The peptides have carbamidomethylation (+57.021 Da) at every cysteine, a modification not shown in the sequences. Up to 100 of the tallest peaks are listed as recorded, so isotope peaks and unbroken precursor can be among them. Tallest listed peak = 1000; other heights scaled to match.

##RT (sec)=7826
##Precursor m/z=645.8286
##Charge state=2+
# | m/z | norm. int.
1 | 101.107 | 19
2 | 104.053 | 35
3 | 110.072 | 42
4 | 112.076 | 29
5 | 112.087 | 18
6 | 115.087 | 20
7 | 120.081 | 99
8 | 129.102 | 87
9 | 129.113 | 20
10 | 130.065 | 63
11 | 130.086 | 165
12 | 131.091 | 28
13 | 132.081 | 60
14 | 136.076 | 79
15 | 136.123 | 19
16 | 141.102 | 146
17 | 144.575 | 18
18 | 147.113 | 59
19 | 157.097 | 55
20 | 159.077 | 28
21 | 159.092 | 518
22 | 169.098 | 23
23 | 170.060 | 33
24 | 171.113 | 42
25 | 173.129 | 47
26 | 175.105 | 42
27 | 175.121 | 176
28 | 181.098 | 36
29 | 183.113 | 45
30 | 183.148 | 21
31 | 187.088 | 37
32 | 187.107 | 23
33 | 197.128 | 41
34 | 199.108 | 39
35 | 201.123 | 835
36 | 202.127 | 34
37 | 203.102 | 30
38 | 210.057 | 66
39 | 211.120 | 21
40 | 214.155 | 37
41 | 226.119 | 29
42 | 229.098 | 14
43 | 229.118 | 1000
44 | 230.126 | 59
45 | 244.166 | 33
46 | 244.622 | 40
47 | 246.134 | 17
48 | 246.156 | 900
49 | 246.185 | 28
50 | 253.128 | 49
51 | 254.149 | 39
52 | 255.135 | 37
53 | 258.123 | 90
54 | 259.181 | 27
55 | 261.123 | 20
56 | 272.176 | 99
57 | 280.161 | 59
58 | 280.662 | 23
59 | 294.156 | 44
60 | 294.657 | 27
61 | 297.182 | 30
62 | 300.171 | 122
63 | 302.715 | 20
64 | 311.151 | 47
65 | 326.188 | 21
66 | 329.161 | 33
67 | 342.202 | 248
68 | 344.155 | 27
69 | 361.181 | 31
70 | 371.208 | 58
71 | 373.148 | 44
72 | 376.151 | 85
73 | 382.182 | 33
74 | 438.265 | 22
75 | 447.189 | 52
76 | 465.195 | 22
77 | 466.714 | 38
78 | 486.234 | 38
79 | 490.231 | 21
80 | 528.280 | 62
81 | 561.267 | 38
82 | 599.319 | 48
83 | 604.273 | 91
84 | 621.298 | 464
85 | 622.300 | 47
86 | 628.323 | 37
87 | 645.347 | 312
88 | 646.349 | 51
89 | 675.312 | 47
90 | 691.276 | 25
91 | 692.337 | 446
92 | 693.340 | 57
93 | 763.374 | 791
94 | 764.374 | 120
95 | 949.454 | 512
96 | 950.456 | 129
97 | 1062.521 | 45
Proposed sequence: DLLWAAPYDAR
Posterior probability: 99%
Molecular formula: C60H87N15O17 | Precursor mass error: +1.7 ppm | From protein: Cytochrome oxidase c subunit VIb (cox-6b, Q9BL34) | Protein positions: 46-56 | Taxon: Caenorhabditis elegans | Measured neutral mass: 1289.643 Da | Order not fixed by the main ion series: D1-L2, P7-Y8
Peak assignments: Imm-R-NH3 at 112.087, Imm-R at 129.113, Imm-Y at 136.076, int(AP-CO) at 141.102, Imm-W at 159.092, int(AP) at 169.098, y1+ at 175.121, a2+ at 201.123, a2+ 13C at 202.127, b2+ at 229.118, y2+ at 246.156, int(WA) at 258.123, int(PY) at 261.123, int(LW-CO) at 272.176, int(LW) at 300.171, y5++ at 311.151, int(WAA) at 329.161, b3+ at 342.202, y3-NH3+ at 344.155, y3+ at 361.181, int(LWA) at 371.208, int(PYD) at 376.151, int(APYD) at 447.189, y8-NH3++ at 466.714, b4+ at 528.280, b5+ at 599.319, y5-NH3+ at 604.273, y5+ at 621.298, y5+ 13C at 622.300, y6-NH3+ at 675.312, y6+ at 692.337, y6+ 13C at 693.340, y7+ at 763.374, y7+ 13C at 764.374, y8+ at 949.454, y8+ 13C at 950.456

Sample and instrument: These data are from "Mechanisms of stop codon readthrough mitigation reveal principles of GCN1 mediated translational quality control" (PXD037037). Species in the dataset: Caenorhabditis elegans and Homo sapiens. The proteins had been digested by trypsin. The spectra come from Q Exactive HF, and fragmentation was by HCD.